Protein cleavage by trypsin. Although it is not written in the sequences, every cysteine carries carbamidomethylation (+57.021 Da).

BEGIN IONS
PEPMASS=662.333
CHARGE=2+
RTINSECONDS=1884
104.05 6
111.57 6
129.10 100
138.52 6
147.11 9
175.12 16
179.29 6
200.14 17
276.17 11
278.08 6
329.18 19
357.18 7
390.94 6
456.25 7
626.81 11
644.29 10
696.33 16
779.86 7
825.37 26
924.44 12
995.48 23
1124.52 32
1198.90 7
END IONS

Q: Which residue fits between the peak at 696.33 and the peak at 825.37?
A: With a residue mass of 129.04, glutamate (E) matches the gap of 129.04.

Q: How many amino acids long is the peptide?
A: 12 residues long.

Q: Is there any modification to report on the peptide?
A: The answer is no.

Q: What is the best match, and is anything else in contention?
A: AKEAVESGQYNK - 99%

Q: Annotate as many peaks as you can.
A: 129.10 (y1-H2O), 1124.52 (y10), 825.37 (y7), 995.48 (y9), 329.18 (b3), 200.14 (b2), 696.33 (y6), 924.44 (y8), 626.81 (y11^2), 147.11 (y1)

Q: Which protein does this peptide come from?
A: Putative pyridoxal phosphate-dependent acyltransferase (SAV0550, P60121), residues 164 to 175.

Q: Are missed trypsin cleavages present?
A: 1, C-terminal to K2.